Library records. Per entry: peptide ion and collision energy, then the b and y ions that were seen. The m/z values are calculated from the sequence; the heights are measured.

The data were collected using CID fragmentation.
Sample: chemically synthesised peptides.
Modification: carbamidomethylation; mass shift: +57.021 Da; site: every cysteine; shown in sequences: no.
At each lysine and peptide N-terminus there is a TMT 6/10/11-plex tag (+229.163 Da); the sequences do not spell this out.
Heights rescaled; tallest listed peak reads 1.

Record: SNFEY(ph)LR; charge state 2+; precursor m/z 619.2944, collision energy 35
707.356 / 1.00 (b4)
1063.470 / 0.68 (b6)
531.233 / 0.67 (y3)
950.386 / 0.55 (b5)
807.344 / 0.35 (y5)
578.314 / 0.32 (b3)
431.245 / 0.27 (b2)
921.387 / 0.25 (y6)
317.202 / 0.14 (b1)
660.275 / 0.11 (y4)
288.203 / 0.06 (y2)
175.119 / 0.05 (y1)
461.197 / 0.02 (y6^2)

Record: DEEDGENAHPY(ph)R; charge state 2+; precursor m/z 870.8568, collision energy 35
718.309 / 1.00 (b4)
1226.512 / 0.82 (b9)
515.201 / 0.70 (y3)
1023.404 / 0.67 (y8)
837.340 / 0.54 (y6)
345.197 / 0.25 (b1)
904.373 / 0.18 (b6)
775.331 / 0.17 (b5)
783.801 / 0.16 (b11^2)
723.297 / 0.14 (y5)
652.260 / 0.13 (y4)
1089.453 / 0.13 (b8)
603.282 / 0.10 (b3)
474.240 / 0.09 (b2)
613.760 / 0.08 (b9^2)
662.286 / 0.08 (b10^2)
569.719 / 0.07 (y9^2)
1018.416 / 0.07 (b7)
1138.431 / 0.06 (y9)
1267.474 / 0.06 (y10)
1566.595 / 0.06 (b11)
512.206 / 0.05 (y8^2)
698.762 / 0.04 (y11^2)
418.149 / 0.03 (y2)
966.383 / 0.03 (y7)
1396.516 / 0.03 (y11)
419.174 / 0.02 (y6^2)
483.695 / 0.02 (y7^2)
1323.565 / 0.02 (b10)

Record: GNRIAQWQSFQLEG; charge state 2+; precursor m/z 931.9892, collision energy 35
773.410 / 1.00 (b11^2)
894.473 / 0.71 (b13^2)
829.952 / 0.31 (b12^2)
709.381 / 0.17 (b10^2)
869.515 / 0.16 (b6)
1183.653 / 0.13 (b8)
592.330 / 0.11 (b8^2)
741.457 / 0.11 (b5)
1055.595 / 0.10 (b7)
557.336 / 0.07 (b3)
635.846 / 0.07 (b9^2)
1417.754 / 0.07 (b10)
670.420 / 0.06 (b4)
528.301 / 0.05 (b7^2)
808.384 / 0.04 (y7)
1270.685 / 0.04 (b9)
788.897 / 0.03 (y13^2)
994.463 / 0.03 (y8)
1545.812 / 0.03 (b11)
401.235 / 0.02 (b2)
446.225 / 0.02 (y4)
680.325 / 0.02 (y6)
731.875 / 0.02 (y12^2)
593.293 / 0.01 (y5)

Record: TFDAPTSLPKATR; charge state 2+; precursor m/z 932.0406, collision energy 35
593.313 / 1.00 (b3)
1270.768 / 0.94 (y10)
1199.731 / 0.36 (y9)
635.888 / 0.35 (y10^2)
664.350 / 0.20 (b4)
801.514 / 0.18 (y5)
914.598 / 0.08 (y6)
1062.567 / 0.07 (b8)
1385.795 / 0.06 (y11)
1532.863 / 0.06 (y12)
331.218 / 0.04 (b1)
478.286 / 0.04 (b2)
844.985 / 0.04 (b12^2)
1001.630 / 0.04 (y7)
600.369 / 0.03 (y9^2)
949.483 / 0.03 (b7)
1102.678 / 0.03 (y8)
1688.962 / 0.03 (b12)
766.935 / 0.02 (y12^2)
794.461 / 0.02 (b11^2)
501.319 / 0.01 (y7^2)
693.401 / 0.01 (y11^2)
758.942 / 0.01 (b10^2)
761.403 / 0.01 (b5)
862.451 / 0.01 (b6)
1516.878 / 0.01 (b10)
1587.915 / 0.01 (b11)

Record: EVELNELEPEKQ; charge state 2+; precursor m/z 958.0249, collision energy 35
730.430 / 1.00 (y4)
1185.620 / 0.74 (b8)
884.990 / 0.50 (b11^2)
587.324 / 0.27 (b3)
859.472 / 0.24 (y5)
1056.578 / 0.21 (b7)
943.493 / 0.18 (b6)
700.408 / 0.17 (b4)
814.451 / 0.17 (b5)
1215.642 / 0.14 (y8)
1328.726 / 0.14 (y9)
504.334 / 0.12 (y2)
972.556 / 0.11 (y6)
359.213 / 0.10 (b1)
458.281 / 0.09 (b2)
1411.715 / 0.07 (b10)
1457.769 / 0.07 (y10)
729.388 / 0.06 (y10^2)
1101.599 / 0.06 (y7)
1556.837 / 0.06 (y11)
486.782 / 0.03 (y6^2)
633.377 / 0.03 (y3)
608.325 / 0.02 (y8^2)
778.922 / 0.02 (y11^2)
664.867 / 0.01 (y9^2)
1282.673 / 0.01 (b9)

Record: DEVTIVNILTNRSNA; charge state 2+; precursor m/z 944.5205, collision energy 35
899.997 / 1.00 (b14^2)
787.440 / 0.79 (b5)
886.508 / 0.78 (b6)
1101.601 / 0.73 (y10)
1002.533 / 0.70 (y9)
1315.733 / 0.63 (y12)
474.240 / 0.52 (b2)
1113.635 / 0.48 (b8)
674.356 / 0.47 (b4)
799.459 / 0.46 (b12^2)
775.406 / 0.45 (y7)
573.308 / 0.44 (b3)
1000.551 / 0.44 (b7)
1414.801 / 0.40 (y13)
345.197 / 0.32 (b1)
1214.685 / 0.32 (y11)
842.975 / 0.29 (b13^2)
1543.844 / 0.26 (y14)
1226.719 / 0.24 (b9)
662.322 / 0.21 (y6)
888.490 / 0.19 (y8)
447.231 / 0.07 (y4)
561.274 / 0.07 (y5)
1327.767 / 0.06 (b10)
707.904 / 0.02 (y13^2)
1441.810 / 0.02 (b11)
444.749 / 0.01 (y8^2)
658.370 / 0.01 (y12^2)

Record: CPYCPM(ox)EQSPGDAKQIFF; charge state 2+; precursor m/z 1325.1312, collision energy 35
982.592 / 1.00 (y6)
1251.693 / 0.73 (y9)
1242.592 / 0.57 (b17^2)
810.348 / 0.43 (b4)
1169.057 / 0.43 (b16^2)
1667.670 / 0.40 (b12)
1112.516 / 0.33 (b15^2)
1130.534 / 0.27 (y17^2)
1338.725 / 0.23 (y10)
1398.569 / 0.20 (b9)
1839.915 / 0.17 (y14)
650.317 / 0.13 (b3)
911.555 / 0.13 (y5)
1048.486 / 0.13 (b14^2)
1183.478 / 0.13 (b7)
390.201 / 0.10 (b1)
1154.641 / 0.10 (y8)
920.461 / 0.07 (y14^2)
1054.436 / 0.07 (b6)
1082.008 / 0.07 (y16^2)
1097.619 / 0.07 (y7)
1466.784 / 0.07 (y11)
1595.827 / 0.07 (y12)
907.400 / 0.03 (b5)
1000.476 / 0.03 (y15^2)
1738.707 / 0.03 (b13)

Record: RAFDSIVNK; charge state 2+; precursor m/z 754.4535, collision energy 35
719.404 / 1.00 (b4)
789.503 / 0.92 (y5)
490.319 / 0.09 (y2)
702.471 / 0.09 (y4)
1122.636 / 0.09 (y8)
376.276 / 0.08 (y1)
589.387 / 0.06 (y3)
1018.588 / 0.06 (b7)
1132.631 / 0.06 (b8)
386.271 / 0.04 (b1)
604.377 / 0.03 (b3)
904.530 / 0.03 (y6)
1051.599 / 0.03 (y7)
919.520 / 0.02 (b6)
457.308 / 0.01 (b2)
806.436 / 0.01 (b5)

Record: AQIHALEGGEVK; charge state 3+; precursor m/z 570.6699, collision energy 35
376.276 / 1.00 (y1)
496.790 / 1.00 (b7^2)
618.333 / 0.71 (b10^2)
718.430 / 0.54 (y5)
432.269 / 0.40 (b6^2)
525.301 / 0.40 (b8^2)
340.208 / 0.36 (b4^2)
475.344 / 0.29 (y2)
667.867 / 0.28 (b11^2)
847.472 / 0.25 (y6)
553.811 / 0.23 (b9^2)
661.408 / 0.20 (y4)
604.387 / 0.13 (y3)
542.350 / 0.12 (b3)
960.556 / 0.09 (y7)
679.409 / 0.08 (b4)
429.266 / 0.04 (b2)
750.446 / 0.04 (b5)
1031.593 / 0.04 (y8)
516.300 / 0.03 (y8^2)
584.830 / 0.03 (y9^2)
480.782 / 0.02 (y7^2)
863.530 / 0.02 (b6)

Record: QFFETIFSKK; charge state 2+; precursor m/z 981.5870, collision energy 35
781.408 / 1.00 (b4)
1181.766 / 0.99 (y6)
820.566 / 0.87 (y3)
882.456 / 0.75 (b5)
1604.945 / 0.71 (y9)
1457.877 / 0.61 (y8)
1310.808 / 0.57 (y7)
1080.718 / 0.55 (y5)
802.976 / 0.53 (y9^2)
1142.608 / 0.48 (b7)
652.366 / 0.46 (b3)
505.297 / 0.45 (b2)
358.229 / 0.44 (b1)
995.540 / 0.39 (b6)
793.953 / 0.37 (b9^2)
733.534 / 0.36 (y2)
376.276 / 0.26 (y1)
1586.898 / 0.23 (b9)
1229.640 / 0.21 (b8)
591.387 / 0.17 (y6^2)
729.442 / 0.15 (y8^2)
655.908 / 0.07 (y7^2)
540.863 / 0.03 (y5^2)

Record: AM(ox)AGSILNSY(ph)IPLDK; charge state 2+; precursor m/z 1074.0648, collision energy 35
701.440 / 1.00 (y4)
376.276 / 0.50 (y1)
1446.690 / 0.49 (b11)
1771.854 / 0.42 (b14)
1371.712 / 0.26 (y9)
1258.628 / 0.24 (y8)
889.501 / 0.22 (b7)
776.417 / 0.19 (b6)
1003.544 / 0.19 (b8)
1144.585 / 0.19 (y7)
814.524 / 0.16 (y5)
491.303 / 0.15 (y2)
663.333 / 0.11 (b5)
1656.827 / 0.10 (b13)
1628.850 / 0.09 (y12)
1057.553 / 0.08 (y6)
1699.887 / 0.07 (y13)
1333.606 / 0.06 (b10)
1484.796 / 0.06 (y10)
1090.576 / 0.05 (b9)
1571.828 / 0.05 (y11)
448.243 / 0.04 (b2)
519.280 / 0.04 (b3)
576.301 / 0.04 (b4)
604.387 / 0.02 (y3)
1846.922 / 0.02 (y14)
686.360 / 0.01 (y9^2)
923.965 / 0.01 (y14^2)

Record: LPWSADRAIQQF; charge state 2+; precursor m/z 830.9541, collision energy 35
1318.654 / 1.00 (y11)
748.415 / 0.89 (b11^2)
343.254 / 0.34 (b1)
762.426 / 0.26 (y6)
899.482 / 0.19 (b6)
684.385 / 0.18 (b10^2)
713.418 / 0.10 (b4)
1035.522 / 0.08 (y9)
626.386 / 0.07 (b3)
606.325 / 0.06 (y5)
1239.705 / 0.05 (b9)
528.295 / 0.04 (b7^2)
563.814 / 0.04 (b8^2)
620.356 / 0.04 (b9^2)
784.456 / 0.04 (b5)
948.490 / 0.04 (y8)
1221.601 / 0.04 (y10)
1367.763 / 0.04 (b10)
611.304 / 0.03 (y10^2)
659.831 / 0.03 (y11^2)
877.453 / 0.03 (y7)
440.307 / 0.02 (b2)
1055.583 / 0.02 (b7)
1126.621 / 0.02 (b8)
294.145 / 0.01 (y2)
535.287 / 0.01 (y4)

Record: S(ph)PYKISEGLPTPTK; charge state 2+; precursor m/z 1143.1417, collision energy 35
772.477 / 1.00 (y5)
945.061 / 0.81 (y13^2)
574.376 / 0.64 (y3)
955.507 / 0.57 (b13^2)
942.582 / 0.47 (y7)
1158.657 / 0.31 (y9)
1513.807 / 0.30 (b9)
1271.741 / 0.23 (y10)
1889.115 / 0.19 (y13)
1014.543 / 0.17 (b4)
1071.625 / 0.15 (y8)
376.276 / 0.14 (y1)
1343.701 / 0.14 (b7)
1127.627 / 0.13 (b5)
885.561 / 0.09 (y6)
397.169 / 0.08 (b1)
675.424 / 0.06 (y4)
896.535 / 0.06 (y12^2)
1628.999 / 0.06 (y11)
657.285 / 0.05 (b3)
477.323 / 0.03 (y2)
815.003 / 0.03 (y11^2)
904.984 / 0.03 (b12^2)
1400.723 / 0.03 (b8)
1610.859 / 0.02 (b10)
1711.907 / 0.02 (b11)
672.354 / 0.01 (b7^2)
700.865 / 0.01 (b8^2)

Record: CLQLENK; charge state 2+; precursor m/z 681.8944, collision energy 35
873.470 / 1.00 (b5)
490.319 / 0.80 (y2)
376.276 / 0.60 (y1)
631.344 / 0.41 (b3)
390.201 / 0.36 (b1)
619.361 / 0.34 (y3)
987.513 / 0.33 (b6)
732.445 / 0.29 (y4)
860.504 / 0.29 (y5)
503.285 / 0.21 (b2)
744.428 / 0.20 (b4)
973.588 / 0.20 (y6)
487.298 / 0.05 (y6^2)
366.726 / 0.01 (y4^2)